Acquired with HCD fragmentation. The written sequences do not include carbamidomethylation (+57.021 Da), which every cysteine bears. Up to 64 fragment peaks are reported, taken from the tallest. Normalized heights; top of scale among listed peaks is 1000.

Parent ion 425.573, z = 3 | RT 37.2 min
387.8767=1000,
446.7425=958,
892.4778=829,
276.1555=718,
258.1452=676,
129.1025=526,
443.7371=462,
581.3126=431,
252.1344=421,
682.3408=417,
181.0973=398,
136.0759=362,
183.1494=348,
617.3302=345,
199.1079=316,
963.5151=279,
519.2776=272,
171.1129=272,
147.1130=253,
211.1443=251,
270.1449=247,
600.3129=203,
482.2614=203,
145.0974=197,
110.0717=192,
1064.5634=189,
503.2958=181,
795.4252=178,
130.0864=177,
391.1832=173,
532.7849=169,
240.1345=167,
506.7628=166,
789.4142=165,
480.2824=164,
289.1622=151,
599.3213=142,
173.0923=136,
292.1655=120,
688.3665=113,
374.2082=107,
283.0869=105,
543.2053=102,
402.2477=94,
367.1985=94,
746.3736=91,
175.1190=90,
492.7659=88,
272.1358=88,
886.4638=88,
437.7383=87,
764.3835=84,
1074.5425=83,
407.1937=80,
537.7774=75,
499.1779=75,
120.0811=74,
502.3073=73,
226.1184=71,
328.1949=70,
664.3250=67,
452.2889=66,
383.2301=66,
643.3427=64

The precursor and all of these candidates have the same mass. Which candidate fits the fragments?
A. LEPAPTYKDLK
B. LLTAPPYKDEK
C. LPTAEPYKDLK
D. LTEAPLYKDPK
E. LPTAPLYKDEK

Best fit: E

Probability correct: 99%
Annotation:
129.1025,y1-H2O
130.0864,y1-NH3
136.0759,immonium Y
145.0974,int(TA-CO)
147.1130,y1
171.1129,int(PT-CO)
173.0923,int(TA)
181.0973,int(PT-H2O)
183.1494,a2
199.1079,int(PT)
211.1443,b2
252.1344,int(PTA-H2O)
258.1452,y2-H2O
270.1449,int(PTA)
276.1555,y2
292.1655,int(YK)
367.1985,int(PTAP)
374.2082,int(PLY)
383.2301,b4
387.8767,y10 3+
391.1832,y3
407.1937,int(YKD)
437.7383,y7-H2O 2+
446.7425,y7 2+
452.2889,a5
480.2824,b5
482.2614,y8 2+
519.2776,y4
532.7849,y9 2+
581.3126,y10 2+
617.3302,int(PLYKD)
643.3427,int(PTAPLY)
664.3250,y5-H2O
682.3408,y5
746.3736,int(PLYKDE)
795.4252,y6
892.4778,y7
963.5151,y8
1064.5634,y9